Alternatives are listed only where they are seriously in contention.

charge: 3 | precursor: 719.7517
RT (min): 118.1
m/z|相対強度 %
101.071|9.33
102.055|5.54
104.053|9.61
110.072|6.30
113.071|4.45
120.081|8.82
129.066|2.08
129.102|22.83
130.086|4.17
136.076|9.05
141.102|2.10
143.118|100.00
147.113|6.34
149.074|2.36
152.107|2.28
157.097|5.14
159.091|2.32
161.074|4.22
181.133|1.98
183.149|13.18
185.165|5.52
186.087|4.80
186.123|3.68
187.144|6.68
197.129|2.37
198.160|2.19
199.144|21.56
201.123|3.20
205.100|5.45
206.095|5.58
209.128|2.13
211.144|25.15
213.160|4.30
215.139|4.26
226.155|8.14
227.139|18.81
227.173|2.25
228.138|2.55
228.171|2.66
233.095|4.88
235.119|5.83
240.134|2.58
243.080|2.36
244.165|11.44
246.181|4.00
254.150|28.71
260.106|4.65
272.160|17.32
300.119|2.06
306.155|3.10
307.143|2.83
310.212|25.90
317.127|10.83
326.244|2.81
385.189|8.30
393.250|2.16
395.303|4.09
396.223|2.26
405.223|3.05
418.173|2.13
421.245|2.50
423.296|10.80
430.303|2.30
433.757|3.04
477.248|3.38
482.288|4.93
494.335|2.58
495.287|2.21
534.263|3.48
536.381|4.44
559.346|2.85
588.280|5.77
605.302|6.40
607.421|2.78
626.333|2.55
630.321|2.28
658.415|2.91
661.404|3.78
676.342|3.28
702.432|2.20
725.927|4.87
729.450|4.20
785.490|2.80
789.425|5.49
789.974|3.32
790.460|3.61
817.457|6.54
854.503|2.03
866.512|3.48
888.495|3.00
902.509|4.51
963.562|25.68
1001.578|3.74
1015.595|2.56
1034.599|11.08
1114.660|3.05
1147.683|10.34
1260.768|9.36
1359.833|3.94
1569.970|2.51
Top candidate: [Carbamidomethyl]-LTMGQPLVILAPHAVEALVK (prob. 75%)
Precursor neutral mass: 2156.233 Da
Ions assigned:
147.113,y_1
246.181,y_2
430.303,y_4
559.346,y_5
658.415,y_6
729.450,y_7
866.512,y_8
433.757,y_8^2
963.562,y_9
482.288,y_9^2
1034.599,y_10
1147.683,y_11
1260.768,y_12
1359.833,y_13
1569.970,y_15
785.490,y_15^2
272.160,b_2
588.280,b_5
129.102,y_1-H2O
130.086,y_1-NH3
228.171,y_2-H2O
254.150,b_2-H2O
385.189,b_3-H2O
143.118,a_1
244.165,a_2
183.149,internal PL-CO
185.165,internal LV-CO
186.087,internal GQ
205.100,internal TM-CO
211.144,internal PL
213.160,internal LV
233.095,internal TM
235.119,internal PH
306.155,internal APH
310.212,internal PLV
317.127,internal MGQ
326.244,internal LVI
396.223,internal GQPL
405.223,internal PHAV
418.173,internal TMGQ
423.296,internal PLVI
534.263,internal PHAVE
536.381,internal PLVIL
605.302,internal PHAVEA
607.421,internal PLVILA
101.071,Imm-Q
102.055,Imm-E
104.053,Imm-M
110.072,Imm-H

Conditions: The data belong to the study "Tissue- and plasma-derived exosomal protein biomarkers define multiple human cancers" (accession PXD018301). Organisms in this study: Homo sapiens and Mus musculus. Sample conditions: strain: Pan02 (pancreatic cancer cell line); material: exosomes from cell culture supernatant; extract: sequential ultracentrifugation, tryptic digest. The protein sample was treated with trypsin for digestion. Tandem mass spectra were obtained by HCD.